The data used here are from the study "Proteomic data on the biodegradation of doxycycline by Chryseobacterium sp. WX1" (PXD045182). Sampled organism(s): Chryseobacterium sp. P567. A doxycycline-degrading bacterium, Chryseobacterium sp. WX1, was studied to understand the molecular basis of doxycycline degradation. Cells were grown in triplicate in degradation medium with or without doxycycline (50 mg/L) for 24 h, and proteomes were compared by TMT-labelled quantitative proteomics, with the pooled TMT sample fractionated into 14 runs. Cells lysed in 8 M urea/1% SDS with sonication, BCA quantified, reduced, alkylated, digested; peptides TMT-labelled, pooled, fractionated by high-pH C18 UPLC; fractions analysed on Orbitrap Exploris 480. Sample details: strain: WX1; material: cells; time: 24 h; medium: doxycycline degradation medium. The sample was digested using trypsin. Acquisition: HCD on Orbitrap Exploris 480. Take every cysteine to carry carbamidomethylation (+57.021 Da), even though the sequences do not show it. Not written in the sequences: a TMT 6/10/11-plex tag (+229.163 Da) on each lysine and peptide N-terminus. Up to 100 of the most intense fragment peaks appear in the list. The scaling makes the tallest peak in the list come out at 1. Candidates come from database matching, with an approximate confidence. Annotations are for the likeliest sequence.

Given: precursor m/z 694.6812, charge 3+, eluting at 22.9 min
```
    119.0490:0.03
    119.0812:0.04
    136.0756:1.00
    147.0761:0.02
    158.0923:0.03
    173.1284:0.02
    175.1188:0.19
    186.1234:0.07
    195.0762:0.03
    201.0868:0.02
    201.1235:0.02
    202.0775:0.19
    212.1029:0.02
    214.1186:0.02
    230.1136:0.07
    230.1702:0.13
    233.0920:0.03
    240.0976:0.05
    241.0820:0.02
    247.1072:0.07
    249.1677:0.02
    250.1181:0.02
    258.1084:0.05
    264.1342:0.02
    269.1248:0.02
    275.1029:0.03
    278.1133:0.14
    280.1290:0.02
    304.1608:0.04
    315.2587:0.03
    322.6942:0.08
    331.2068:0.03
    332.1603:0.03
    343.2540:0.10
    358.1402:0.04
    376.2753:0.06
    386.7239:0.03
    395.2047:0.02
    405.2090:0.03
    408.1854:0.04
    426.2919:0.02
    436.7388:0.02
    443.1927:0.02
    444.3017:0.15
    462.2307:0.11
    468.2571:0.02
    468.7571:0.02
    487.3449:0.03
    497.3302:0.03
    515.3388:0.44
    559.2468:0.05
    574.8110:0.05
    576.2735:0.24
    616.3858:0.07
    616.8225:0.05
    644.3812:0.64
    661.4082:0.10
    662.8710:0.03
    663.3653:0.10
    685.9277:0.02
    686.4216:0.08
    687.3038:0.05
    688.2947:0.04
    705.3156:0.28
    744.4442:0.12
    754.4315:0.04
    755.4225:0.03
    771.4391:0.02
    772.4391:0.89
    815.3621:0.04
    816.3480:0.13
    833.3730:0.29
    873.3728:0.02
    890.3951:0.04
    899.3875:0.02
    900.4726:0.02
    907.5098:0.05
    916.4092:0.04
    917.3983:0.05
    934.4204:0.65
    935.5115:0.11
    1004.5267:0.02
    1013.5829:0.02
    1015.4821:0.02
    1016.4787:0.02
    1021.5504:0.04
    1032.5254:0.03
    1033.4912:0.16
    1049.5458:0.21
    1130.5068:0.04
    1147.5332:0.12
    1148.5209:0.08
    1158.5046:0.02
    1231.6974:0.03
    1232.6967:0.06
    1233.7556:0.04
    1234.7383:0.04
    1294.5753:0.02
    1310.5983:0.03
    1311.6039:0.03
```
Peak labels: 175.1188 -> y1 | 304.1608 -> y2 | 405.2090 -> y3 | 462.2307 -> y4 | 576.2735 -> y5 | 705.3156 -> y6 | 833.3730 -> y7 | 934.4204 -> y8 | 1033.4912 -> y9 | 1147.5332 -> y10 | 1310.5983 -> y11 | 343.2540 -> b1 | 444.3017 -> b2 | 515.3388 -> b3 | 644.3812 -> b4 | 772.4391 -> b5 | 935.5115 -> b6 | 1049.5458 -> b7 | 158.0923 -> y1-NH3 | 559.2468 -> y5-NH3 | 280.1290 -> y5-NH3^2 | 687.3038 -> y6-H2O | 688.2947 -> y6-NH3 | 815.3621 -> y7-H2O | 816.3480 -> y7-NH3 | 408.1854 -> y7-H2O^2 | 916.4092 -> y8-H2O | 917.3983 -> y8-NH3 | 1015.4821 -> y9-H2O | 1130.5068 -> y10-NH3 | 426.2919 -> b2-H2O | 497.3302 -> b3-H2O | 754.4315 -> b5-H2O | 1032.5254 -> b7-NH3 | 315.2587 -> a1 | 487.3449 -> a3 | 616.3858 -> a4 | 744.4442 -> a5 | 907.5098 -> a6 | 1021.5504 -> a7 | 173.1284 -> int VT-CO | 186.1234 -> int NV-CO | 201.0868 -> int AE | 201.1235 -> int VT | 212.1029 -> int TQ-H2O | 214.1186 -> int NV | 230.1136 -> int TQ | 240.0976 -> int EQ-H2O | 250.1181 -> int YN-CO | 258.1084 -> int EQ | 278.1133 -> int YN | 136.0756 -> Imm-Y | 230.1702 -> cleaved tag | 1016.4787 -> y9-H2O isotope | 1311.6039 -> y11 isotope
Top candidate: LTAEQYNVTQENGTER (confidence 99%)
Mass error: -0.5 ppm | Matched intensity: 81% | Cleavages seen: 15 of 15 | Stretches of unproven order: none